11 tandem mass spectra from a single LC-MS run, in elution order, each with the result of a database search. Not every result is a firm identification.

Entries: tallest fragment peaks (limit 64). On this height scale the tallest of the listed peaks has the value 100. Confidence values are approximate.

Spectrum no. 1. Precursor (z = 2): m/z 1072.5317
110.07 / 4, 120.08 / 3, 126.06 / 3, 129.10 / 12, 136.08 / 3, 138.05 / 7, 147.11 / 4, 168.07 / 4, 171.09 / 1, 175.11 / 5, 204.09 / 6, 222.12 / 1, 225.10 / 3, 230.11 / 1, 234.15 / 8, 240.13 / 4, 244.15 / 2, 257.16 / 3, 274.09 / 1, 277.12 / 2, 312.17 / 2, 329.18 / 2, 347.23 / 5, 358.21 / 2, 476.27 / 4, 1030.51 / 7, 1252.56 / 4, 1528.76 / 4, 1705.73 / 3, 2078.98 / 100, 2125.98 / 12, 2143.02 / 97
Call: KQTIESSQGAYQEAFEISK
Reliability: 90%
Identified fragments:
m/z 120.08: imm F
m/z 129.10: y1-H2O
m/z 136.08: imm Y
m/z 147.11: y1
m/z 234.15: y2
m/z 257.16: b2
m/z 347.23: y3
m/z 358.21: b3
m/z 476.27: y4
m/z 1030.51: b10

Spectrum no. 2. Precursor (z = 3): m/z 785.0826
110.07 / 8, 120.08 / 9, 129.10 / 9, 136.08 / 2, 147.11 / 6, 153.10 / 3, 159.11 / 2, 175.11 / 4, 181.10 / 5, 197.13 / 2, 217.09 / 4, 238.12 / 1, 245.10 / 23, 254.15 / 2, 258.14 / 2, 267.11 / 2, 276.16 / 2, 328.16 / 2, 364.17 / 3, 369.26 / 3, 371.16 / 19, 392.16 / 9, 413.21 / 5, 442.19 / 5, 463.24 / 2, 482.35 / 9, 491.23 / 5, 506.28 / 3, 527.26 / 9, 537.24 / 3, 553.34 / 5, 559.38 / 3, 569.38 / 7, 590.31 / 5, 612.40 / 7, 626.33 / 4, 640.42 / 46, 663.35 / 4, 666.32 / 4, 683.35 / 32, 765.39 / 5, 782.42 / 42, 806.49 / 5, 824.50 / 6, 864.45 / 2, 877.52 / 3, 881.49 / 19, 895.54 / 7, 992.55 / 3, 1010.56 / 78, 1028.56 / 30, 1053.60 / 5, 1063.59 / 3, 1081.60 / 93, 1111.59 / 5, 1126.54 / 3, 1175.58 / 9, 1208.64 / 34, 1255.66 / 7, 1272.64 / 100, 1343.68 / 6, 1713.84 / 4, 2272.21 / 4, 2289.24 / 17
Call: RVIISAPSADAPM[Oxidation]FVVGVNHEK
Reliability: 99%
Identified fragments:
m/z 110.07: imm H
m/z 120.08: b2-NH3^2
m/z 147.11: y1
m/z 245.10: PM[Oxidation] internal
m/z 258.14: y2-H2O
m/z 267.11: HE internal
m/z 276.16: y2
m/z 369.26: b3
m/z 371.16: PSAD internal
m/z 392.16: PM[Oxidation]F internal
m/z 413.21: y3
m/z 442.19: PSADA internal
m/z 482.35: b4
m/z 491.23: PM[Oxidation]FV internal
m/z 527.26: y4
m/z 569.38: b5
m/z 626.33: y5
m/z 640.42: b6
m/z 663.35: b13^2
m/z 666.32: y6-NH3
m/z 683.35: y6
m/z 765.39: y7-NH3
m/z 782.42: y7
m/z 806.49: b8-H2O
m/z 824.50: b8
m/z 864.45: b17^2
m/z 877.52: b9-H2O
m/z 881.49: y8
m/z 895.54: b9
m/z 992.55: b10-H2O
m/z 1010.56: b10
m/z 1028.56: y9
m/z 1053.60: a11
m/z 1063.59: b11-H2O
m/z 1081.60: b11
m/z 1111.59: y10-CH4SO
m/z 1175.58: y10
m/z 1208.64: y11-CH4SO
m/z 1272.64: y11
m/z 1343.68: y12
m/z 1713.84: y16

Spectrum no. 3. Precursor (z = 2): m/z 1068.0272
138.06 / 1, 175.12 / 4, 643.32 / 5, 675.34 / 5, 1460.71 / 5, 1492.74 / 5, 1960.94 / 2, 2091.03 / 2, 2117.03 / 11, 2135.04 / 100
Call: RGTGGVDTAAVGGVFDISNADR
Reliability: 60%
Identified fragments:
m/z 175.12: y1
m/z 643.32: b7
m/z 675.34: y6
m/z 1460.71: b16
m/z 1492.74: y15
m/z 1960.94: b21
m/z 2135.04: precursor

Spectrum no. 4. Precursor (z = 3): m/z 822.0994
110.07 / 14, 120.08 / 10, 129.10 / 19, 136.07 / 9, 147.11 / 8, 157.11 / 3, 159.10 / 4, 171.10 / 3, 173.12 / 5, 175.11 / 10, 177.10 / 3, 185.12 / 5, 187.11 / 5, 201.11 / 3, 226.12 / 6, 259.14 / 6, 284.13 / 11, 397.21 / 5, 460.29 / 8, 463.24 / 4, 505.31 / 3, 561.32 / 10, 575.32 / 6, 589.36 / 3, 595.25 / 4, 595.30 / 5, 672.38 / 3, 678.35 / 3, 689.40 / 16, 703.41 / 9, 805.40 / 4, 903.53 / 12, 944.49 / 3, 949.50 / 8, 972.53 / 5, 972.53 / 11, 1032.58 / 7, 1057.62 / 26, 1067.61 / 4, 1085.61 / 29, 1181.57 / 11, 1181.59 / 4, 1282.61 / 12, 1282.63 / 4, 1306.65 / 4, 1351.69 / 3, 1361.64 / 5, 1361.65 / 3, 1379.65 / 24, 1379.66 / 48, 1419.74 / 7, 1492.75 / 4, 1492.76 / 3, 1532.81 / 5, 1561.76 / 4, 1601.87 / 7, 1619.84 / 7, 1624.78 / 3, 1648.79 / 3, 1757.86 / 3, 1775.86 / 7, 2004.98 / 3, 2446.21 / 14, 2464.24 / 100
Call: RYAGLKPGELPTC[Methylthio]ESLKDTIAR
Reliability: 99%
Identified fragments:
m/z 136.07: imm Y
m/z 157.11: y1-H2O
m/z 284.13: PGE internal
m/z 397.21: PGEL internal
m/z 460.29: y4
m/z 561.32: b5
m/z 575.32: y5
m/z 672.38: b6-NH3
m/z 689.40: b6
m/z 703.41: y6
m/z 903.53: y8
m/z 972.53: b9
m/z 1032.58: y9
m/z 1057.62: a10
m/z 1067.61: b10-H2O
m/z 1085.61: b10
m/z 1181.57: y10
m/z 1282.61: y11
m/z 1361.65: y12-H2O
m/z 1379.66: y12
m/z 1492.75: y13
m/z 1561.76: b14
m/z 1648.79: b15
m/z 1757.86: y16-H2O
m/z 1775.86: y16
m/z 2004.98: b18

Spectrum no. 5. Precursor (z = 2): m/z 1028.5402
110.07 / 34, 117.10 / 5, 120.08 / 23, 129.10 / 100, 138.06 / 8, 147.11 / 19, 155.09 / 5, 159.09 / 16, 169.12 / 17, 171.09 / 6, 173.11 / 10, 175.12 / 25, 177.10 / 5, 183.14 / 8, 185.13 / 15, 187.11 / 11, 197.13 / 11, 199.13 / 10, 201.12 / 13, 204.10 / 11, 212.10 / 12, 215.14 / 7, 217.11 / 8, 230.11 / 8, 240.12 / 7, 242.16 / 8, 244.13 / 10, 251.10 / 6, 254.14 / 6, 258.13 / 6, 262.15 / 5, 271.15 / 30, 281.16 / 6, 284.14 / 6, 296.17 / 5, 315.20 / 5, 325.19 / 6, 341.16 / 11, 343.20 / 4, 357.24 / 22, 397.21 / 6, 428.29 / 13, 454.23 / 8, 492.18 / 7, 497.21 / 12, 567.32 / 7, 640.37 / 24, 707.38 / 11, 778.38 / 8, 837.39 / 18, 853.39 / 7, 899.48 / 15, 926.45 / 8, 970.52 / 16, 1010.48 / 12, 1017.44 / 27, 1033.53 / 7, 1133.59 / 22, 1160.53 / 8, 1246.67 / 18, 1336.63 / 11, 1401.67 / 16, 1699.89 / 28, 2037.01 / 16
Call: DLKPENLLYATSAPDAPLK
Reliability: 90%
Identified fragments:
m/z 129.10: y1-H2O
m/z 147.11: y1
m/z 428.29: y4
m/z 640.37: y6
m/z 899.48: y9
m/z 970.52: y10
m/z 1133.59: y11
m/z 1246.67: y12
m/z 1699.89: y16

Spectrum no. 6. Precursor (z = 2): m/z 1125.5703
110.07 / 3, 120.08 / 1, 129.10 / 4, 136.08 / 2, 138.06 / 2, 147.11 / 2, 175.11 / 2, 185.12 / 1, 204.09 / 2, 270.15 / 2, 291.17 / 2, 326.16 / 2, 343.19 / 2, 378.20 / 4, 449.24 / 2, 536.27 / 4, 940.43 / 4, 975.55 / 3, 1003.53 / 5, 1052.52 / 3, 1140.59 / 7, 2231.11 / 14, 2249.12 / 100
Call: WRYPSLSIHGIEGAFSASGSK
Reliability: 90%
Identified fragments:
m/z 110.07: imm H
m/z 120.08: imm F
m/z 129.10: y1-H2O
m/z 136.08: imm Y
m/z 147.11: y1
m/z 291.17: y3
m/z 326.16: b2-NH3
m/z 343.19: b2
m/z 378.20: y4
m/z 449.24: y5
m/z 536.27: y6
m/z 940.43: y10
m/z 975.55: a8
m/z 1003.53: b8
m/z 1052.52: b20^2
m/z 1140.59: b9

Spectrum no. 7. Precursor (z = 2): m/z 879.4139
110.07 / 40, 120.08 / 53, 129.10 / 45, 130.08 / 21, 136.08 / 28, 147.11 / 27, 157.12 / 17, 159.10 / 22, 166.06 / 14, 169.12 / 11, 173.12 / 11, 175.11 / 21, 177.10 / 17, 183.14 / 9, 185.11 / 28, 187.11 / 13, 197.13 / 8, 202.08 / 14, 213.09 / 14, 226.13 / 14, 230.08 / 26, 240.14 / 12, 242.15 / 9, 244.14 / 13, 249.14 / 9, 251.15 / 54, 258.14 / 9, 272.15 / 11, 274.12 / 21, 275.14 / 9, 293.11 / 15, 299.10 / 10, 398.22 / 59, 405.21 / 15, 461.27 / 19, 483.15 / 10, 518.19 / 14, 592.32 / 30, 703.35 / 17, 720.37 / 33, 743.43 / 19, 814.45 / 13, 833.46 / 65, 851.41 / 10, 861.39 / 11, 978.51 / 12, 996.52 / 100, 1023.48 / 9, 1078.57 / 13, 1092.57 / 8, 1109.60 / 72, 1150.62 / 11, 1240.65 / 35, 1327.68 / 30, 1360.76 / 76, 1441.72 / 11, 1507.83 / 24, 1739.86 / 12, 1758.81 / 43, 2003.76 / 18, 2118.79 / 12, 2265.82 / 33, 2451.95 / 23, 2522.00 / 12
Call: DNSNSMLYLQMNSLK
Reliability: 99%
Identified fragments:
m/z 136.08: imm Y
m/z 147.11: y1
m/z 202.08: a2
m/z 230.08: b2
m/z 299.10: b3-H2O
m/z 405.21: YLQ internal
m/z 461.27: y4
m/z 592.32: y5
m/z 703.35: y6-NH3
m/z 720.37: y6
m/z 833.46: y7
m/z 978.51: y8-H2O
m/z 996.52: y8
m/z 1092.57: y9-NH3
m/z 1109.60: y9
m/z 1240.65: y10
m/z 1327.68: y11
m/z 1441.72: y12

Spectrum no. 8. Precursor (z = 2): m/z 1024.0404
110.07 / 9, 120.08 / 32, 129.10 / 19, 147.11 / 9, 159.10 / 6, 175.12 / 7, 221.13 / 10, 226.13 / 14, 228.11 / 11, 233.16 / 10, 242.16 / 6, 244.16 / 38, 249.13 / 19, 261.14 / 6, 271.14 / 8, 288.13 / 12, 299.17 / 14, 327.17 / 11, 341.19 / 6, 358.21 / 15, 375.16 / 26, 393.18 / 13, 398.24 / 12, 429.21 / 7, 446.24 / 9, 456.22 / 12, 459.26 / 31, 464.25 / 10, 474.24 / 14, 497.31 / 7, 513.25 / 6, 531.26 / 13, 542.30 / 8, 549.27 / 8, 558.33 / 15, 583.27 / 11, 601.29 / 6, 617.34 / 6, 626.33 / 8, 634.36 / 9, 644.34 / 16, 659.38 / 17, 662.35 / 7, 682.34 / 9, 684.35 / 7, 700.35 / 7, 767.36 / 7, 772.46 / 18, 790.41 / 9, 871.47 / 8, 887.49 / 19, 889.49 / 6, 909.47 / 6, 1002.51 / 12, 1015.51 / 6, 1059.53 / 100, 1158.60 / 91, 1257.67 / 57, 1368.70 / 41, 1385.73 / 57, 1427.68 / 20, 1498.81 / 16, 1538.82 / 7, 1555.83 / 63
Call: FTGSVGIQVVGDDLTVTNPK
Reliability: 99%
Identified fragments:
m/z 120.08: imm F
m/z 221.13: a2
m/z 244.16: y2
m/z 249.13: b2
m/z 288.13: b3-H2O
m/z 299.17: GIQ internal
m/z 358.21: y3
m/z 375.16: b4-H2O
m/z 393.18: b4
m/z 398.24: VGIQ internal
m/z 459.26: y4
m/z 474.24: b5-H2O
m/z 531.26: b6-H2O
m/z 549.27: b6
m/z 558.33: y5
m/z 634.36: a7
m/z 644.34: b7-H2O
m/z 659.38: y6
m/z 662.35: b7
m/z 772.46: y7
m/z 790.41: b8
m/z 871.47: y17^2
m/z 887.49: y8
m/z 889.49: b9
m/z 1002.51: y9
m/z 1059.53: y10
m/z 1158.60: y11
m/z 1257.67: y12
m/z 1368.70: y13-NH3
m/z 1385.73: y13
m/z 1498.81: y14
m/z 1538.82: y15-NH3
m/z 1555.83: y15

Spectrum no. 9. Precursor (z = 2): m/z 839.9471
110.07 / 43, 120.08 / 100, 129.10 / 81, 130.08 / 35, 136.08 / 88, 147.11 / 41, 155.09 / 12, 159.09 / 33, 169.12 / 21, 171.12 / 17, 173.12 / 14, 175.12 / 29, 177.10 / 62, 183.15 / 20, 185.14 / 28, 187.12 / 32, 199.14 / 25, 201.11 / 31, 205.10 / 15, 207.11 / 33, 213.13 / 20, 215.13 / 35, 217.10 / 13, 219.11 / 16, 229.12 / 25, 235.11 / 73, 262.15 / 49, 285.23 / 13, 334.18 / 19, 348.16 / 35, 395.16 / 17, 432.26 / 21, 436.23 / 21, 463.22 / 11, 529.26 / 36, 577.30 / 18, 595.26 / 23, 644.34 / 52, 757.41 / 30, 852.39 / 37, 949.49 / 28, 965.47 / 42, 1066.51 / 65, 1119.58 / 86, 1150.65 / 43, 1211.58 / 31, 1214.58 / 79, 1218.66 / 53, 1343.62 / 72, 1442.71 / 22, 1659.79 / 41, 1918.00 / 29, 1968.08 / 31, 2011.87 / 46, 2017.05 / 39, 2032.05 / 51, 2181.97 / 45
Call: FAEIVNFTLPDGTVR
Reliability: 99%
Identified fragments:
m/z 120.08: imm F
m/z 175.12: y1
m/z 219.11: b2
m/z 348.16: b3
m/z 432.26: y4
m/z 644.34: y6
m/z 1119.58: y10
m/z 1218.66: y11

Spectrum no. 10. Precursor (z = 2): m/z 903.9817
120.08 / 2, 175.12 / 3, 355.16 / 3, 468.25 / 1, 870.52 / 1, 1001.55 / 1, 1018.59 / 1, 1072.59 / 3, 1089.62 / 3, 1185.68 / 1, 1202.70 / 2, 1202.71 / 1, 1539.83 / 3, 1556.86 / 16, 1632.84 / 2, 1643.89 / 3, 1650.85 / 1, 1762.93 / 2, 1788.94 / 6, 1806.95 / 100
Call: YSPQEIAMATVTALRR
Reliability: 90%
Identified fragments:
m/z 175.12: y1
m/z 355.16: PQE internal
m/z 468.25: PQEI internal
m/z 870.52: y8-NH3
m/z 1001.55: y9-NH3
m/z 1018.59: y9
m/z 1072.59: y10-NH3
m/z 1089.62: y10
m/z 1185.68: y11-NH3
m/z 1202.70: y11
m/z 1539.83: y14-NH3
m/z 1556.86: y14
m/z 1632.84: b15
m/z 1643.89: y15
m/z 1806.95: precursor

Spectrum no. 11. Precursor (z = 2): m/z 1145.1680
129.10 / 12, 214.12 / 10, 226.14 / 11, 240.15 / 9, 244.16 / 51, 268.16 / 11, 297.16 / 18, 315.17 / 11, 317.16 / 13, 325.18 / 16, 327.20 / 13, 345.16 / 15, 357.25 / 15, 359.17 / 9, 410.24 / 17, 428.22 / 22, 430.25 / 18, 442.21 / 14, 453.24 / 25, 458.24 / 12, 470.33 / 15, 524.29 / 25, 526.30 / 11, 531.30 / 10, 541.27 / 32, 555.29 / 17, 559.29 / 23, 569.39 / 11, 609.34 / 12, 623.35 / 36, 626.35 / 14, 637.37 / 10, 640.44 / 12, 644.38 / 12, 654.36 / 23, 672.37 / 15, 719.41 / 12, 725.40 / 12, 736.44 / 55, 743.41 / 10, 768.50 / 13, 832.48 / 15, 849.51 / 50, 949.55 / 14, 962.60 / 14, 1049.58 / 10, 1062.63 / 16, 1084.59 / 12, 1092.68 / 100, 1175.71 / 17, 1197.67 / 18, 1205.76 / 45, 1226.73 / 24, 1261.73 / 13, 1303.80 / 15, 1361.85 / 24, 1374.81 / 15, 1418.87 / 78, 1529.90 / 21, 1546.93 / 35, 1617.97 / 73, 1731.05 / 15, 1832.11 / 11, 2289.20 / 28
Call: LMGGVTIAQGGVLPNIQAVLLPK
Reliability: 99%
Identified fragments:
m/z 129.10: y1-H2O
m/z 244.16: y2
m/z 315.17: GGVT internal
m/z 345.16: MGGV internal
m/z 357.25: y3
m/z 359.17: b4
m/z 430.25: a5
m/z 453.24: PNIQ internal
m/z 458.24: b5
m/z 470.33: y4
m/z 524.29: PNIQA internal
m/z 531.30: a6
m/z 541.27: b6-H2O
m/z 559.29: b6
m/z 623.35: PNIQAV internal
m/z 640.44: y6
m/z 644.38: a7
m/z 654.36: b7-H2O
m/z 672.37: b7
m/z 725.40: b8-H2O
m/z 743.41: b8
m/z 768.50: y7
m/z 1084.59: b12
m/z 1092.68: y10
m/z 1197.67: b13
m/z 1205.76: y11
m/z 1361.85: y13
m/z 1418.87: y14
m/z 1529.90: y15-NH3
m/z 1546.93: y15
m/z 1617.97: y16
m/z 1731.05: y17
m/z 1832.11: y18

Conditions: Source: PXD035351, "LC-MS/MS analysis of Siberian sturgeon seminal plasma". The sample derives from Acipenser baerii. Seminal plasma by double centrifugation, 3 kDa concentration; TCEP reduction, MMTS alkylation, trypsin digestion, HLB desalting; Evosep One with C18 column, Orbitrap Exploris 480 DDA HCD, four MS1 ranges (350-600, 600-800, 800-1400, 350-1400 m/z). Sample conditions: material: seminal plasma; treatment: LH-RH injection. The peptides come from proteins digested with trypsin. The peptides were measured on Orbitrap Exploris 480.